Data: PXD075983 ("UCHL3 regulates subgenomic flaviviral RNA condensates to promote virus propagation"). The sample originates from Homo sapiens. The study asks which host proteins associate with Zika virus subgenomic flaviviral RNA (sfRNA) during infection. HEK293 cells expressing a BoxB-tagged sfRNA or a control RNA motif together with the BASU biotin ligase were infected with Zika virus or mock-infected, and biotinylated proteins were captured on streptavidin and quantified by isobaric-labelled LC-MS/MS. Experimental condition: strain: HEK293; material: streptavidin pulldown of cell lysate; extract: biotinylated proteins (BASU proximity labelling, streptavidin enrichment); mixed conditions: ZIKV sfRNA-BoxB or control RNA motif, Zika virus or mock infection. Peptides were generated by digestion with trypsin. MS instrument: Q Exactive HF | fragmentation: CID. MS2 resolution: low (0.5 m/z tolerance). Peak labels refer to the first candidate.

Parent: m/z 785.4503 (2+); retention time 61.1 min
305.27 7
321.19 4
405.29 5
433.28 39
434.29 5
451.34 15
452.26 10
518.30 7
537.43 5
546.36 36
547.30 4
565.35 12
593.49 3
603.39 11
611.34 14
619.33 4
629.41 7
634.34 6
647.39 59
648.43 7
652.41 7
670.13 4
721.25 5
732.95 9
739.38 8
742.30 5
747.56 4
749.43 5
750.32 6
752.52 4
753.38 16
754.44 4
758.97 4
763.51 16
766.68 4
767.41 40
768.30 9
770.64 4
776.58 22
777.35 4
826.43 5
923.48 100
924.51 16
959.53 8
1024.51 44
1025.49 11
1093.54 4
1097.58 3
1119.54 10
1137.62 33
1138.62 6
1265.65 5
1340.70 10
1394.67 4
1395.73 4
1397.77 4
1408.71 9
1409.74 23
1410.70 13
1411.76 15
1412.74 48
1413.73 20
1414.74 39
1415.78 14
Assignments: 451.34 (y1 +K[+304.2071]); 611.34 (y2 +C[+57.0215]); 739.38 (y3 +Q); 826.43 (y4 +S); 923.48 (y5 +P); 1024.51 (y6 +T); 1137.62 (y7 +I); 433.28 (b1 +[+304.2071]-Q); 546.36 (b2 +I); 647.39 (b3 +T); 959.53 (b6 +PSQ); 1119.54 (b7 +C[+57.0215]); 629.41 (b3-H2O); 405.29 (a1); 518.30 (a2); 619.33 (a3); 776.58 (parent-H2O²⁺); 547.30 (b2 13C); 648.43 (b3 13C); 924.51 (y5 13C); 1025.49 (y6 13C); 1138.62 (y7 13C)
Top hit: [+304.2071]-QITPSQC[+57.0215]K[+304.2071]
Match confidence: confident
Modified residues: a TMTpro tag on the N-terminus, carbamidomethylation on C7 and a TMTpro tag on K8
Molecular formula: C55[13C]14H118N14[15N]4O20S
Theoretical neutral mass: 1568.8842 Da
Matched intensity: 52%
Bonds covered: 7 of 7
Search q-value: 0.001
Neutral mass: 1568.886 Da
Order not shown by the fragments: none